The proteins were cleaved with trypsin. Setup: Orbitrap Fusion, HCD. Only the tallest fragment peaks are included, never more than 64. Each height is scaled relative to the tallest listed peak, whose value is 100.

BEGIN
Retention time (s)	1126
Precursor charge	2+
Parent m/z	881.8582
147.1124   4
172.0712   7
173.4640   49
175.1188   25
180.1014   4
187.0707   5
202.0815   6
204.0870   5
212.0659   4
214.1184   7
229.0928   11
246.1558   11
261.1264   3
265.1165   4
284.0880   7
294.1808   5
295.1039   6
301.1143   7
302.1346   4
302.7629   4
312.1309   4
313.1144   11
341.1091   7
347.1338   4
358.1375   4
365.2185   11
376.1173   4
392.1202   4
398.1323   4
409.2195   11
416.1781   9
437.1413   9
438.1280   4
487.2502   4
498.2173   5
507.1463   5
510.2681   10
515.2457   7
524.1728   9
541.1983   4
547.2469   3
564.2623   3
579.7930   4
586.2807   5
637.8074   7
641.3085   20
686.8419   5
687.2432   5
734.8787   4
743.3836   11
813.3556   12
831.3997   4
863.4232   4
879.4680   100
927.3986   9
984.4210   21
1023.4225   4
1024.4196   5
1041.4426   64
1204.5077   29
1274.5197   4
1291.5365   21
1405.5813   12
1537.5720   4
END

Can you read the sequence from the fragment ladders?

Charge 2+ and m/z 881.8582 put the neutral mass of the precursor at 1761.702 Da.

y series, C-terminal end first, starting from the mass of water plus a proton (19.018):
y1 175.1188: +156.1010 = R
y2 246.1558: +71.0370 = A
y3 409.2195: +163.0637 = Y
y4 510.2681: +101.0486 = T
y5 641.3085: +131.0404 = M
y7 813.3556: +172.0471 = maybe D + G; order not shown
y8 927.3986: +114.0430 = N
y9 984.4210: +57.0224 = G
y10 1041.4426: +57.0216 = G
y11 1204.5077: +163.0651 = Y
y12 1291.5365: +87.0288 = S
y13 1405.5813: +114.0448 = N
Mass difference, last y ion to MH+: 357.13 = an unread stretch

The b series is read from the N-terminus and starts from a proton (1.007):
b2 172.0712: +171.0639 = maybe G + N; order not shown
b3 229.0928: +57.0216 = G
b4 358.1375: +129.0447 = E

Combined: <gap 171.0639>GENSYGGN<gap 172.0471>MTYAR. These steps give only the mass of each gap.

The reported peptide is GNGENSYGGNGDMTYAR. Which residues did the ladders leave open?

- GN: calculated 171.064, observed 171.0639
- GD: calculated 172.048, observed 172.0471
Whole peptide: calculated 1761.701 Da, measured 1761.702.

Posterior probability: 99%
Fragment matches:
ion	m/z
b2	172.0712
y1	175.1188
internal-GE	187.0707
internal-NS	202.0815
b3-NH3	212.0659
b3	229.0928
y2	246.1558
internal-TY	265.1165
internal-NGE	301.1143
b4-NH3	341.1091
b4	358.1375
y3	409.2195
y4	510.2681
b6-H2O	541.1983
y5	641.3085
y7	813.3556
y8	927.3986
y9	984.4210
y10-H2O	1023.4225
y10-NH3	1024.4196
y10	1041.4426
y11	1204.5077
y12-NH3	1274.5197
y12	1291.5365
y13	1405.5813